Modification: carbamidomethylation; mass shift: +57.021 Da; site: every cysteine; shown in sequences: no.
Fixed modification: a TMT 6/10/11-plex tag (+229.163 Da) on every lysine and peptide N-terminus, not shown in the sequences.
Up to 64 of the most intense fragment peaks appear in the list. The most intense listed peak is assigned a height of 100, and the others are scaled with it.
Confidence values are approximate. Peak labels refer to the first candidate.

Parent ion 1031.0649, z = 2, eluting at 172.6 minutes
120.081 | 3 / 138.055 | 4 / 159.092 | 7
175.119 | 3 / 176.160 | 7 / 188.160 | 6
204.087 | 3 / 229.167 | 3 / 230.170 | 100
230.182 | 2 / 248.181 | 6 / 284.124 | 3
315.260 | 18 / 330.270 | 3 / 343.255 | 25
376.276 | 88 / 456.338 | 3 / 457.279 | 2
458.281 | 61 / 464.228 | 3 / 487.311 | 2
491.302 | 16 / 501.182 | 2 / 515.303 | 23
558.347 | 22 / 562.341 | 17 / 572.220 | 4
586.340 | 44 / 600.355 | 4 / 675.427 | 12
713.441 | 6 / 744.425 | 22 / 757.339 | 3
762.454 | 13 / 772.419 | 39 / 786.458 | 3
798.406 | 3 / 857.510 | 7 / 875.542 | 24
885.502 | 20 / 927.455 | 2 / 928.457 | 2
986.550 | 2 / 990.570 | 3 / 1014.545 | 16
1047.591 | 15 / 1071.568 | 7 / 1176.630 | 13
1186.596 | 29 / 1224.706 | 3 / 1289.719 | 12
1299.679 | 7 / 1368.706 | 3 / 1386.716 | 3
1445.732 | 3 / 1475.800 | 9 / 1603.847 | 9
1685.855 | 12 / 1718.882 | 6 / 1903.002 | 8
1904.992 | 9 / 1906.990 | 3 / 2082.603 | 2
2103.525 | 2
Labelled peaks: 376.276 -> y1 +K; 491.302 -> y2 +D; 562.341 -> y3 +A; 675.427 -> y4 +L; 762.454 -> y5 +S; 875.542 -> y6 +L; 990.570 -> y7 +D; 1047.591 -> y8 +G; 1176.630 -> y9 +E; 1289.719 -> y10 +L; 1475.800 -> y11 +W; 1603.847 -> y13 +GA; 1718.882 -> y14 +D; 343.255 -> b1 +L; 458.281 -> b2 +D; 515.303 -> b3 +G; 586.340 -> b4 +A; 772.419 -> b5 +W; 885.502 -> b6 +L; 1014.545 -> b7 +E; 1071.568 -> b8 +G; 1186.596 -> b9 +D; 1299.679 -> b10 +L; 1386.716 -> b11 +S; 1685.855 -> b14 +LAD; 1368.706 -> b11-H2O; 315.260 -> a1; 487.311 -> a3; 558.347 -> a4; 744.425 -> a5; 857.510 -> a6; 986.550 -> a7; 159.092 -> Imm-W; 230.170 -> tag ion
Sequence: LDGAWLEGDLSLADK (confidence 99%)
Modifications: only the fixed ones; Calculated monoisotopic mass: 2060.1196 Da; Mass error: -2.1 ppm; Explained intensity: 86%; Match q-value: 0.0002; Source protein: Protein AHNAK2 (AHNAK2, Q8IVF2); Position in protein: 975-989; Precursor neutral mass: 2060.115 Da; Residues the ladder does not order: none

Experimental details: Species of origin: Homo sapiens. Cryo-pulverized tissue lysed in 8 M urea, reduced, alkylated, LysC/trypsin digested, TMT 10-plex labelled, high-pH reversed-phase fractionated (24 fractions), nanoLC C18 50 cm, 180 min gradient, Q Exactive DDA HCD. Experimental condition: material: lung tissue; clinical group: never-smoker lung adenocarcinoma without EGFR or ALK alteration; extract: tryptic peptides, high-pH reversed-phase fraction, global proteome; fraction: 16. Protease used: trypsin. Peptides were fragmented with HCD and the spectra were recorded on Q Exactive.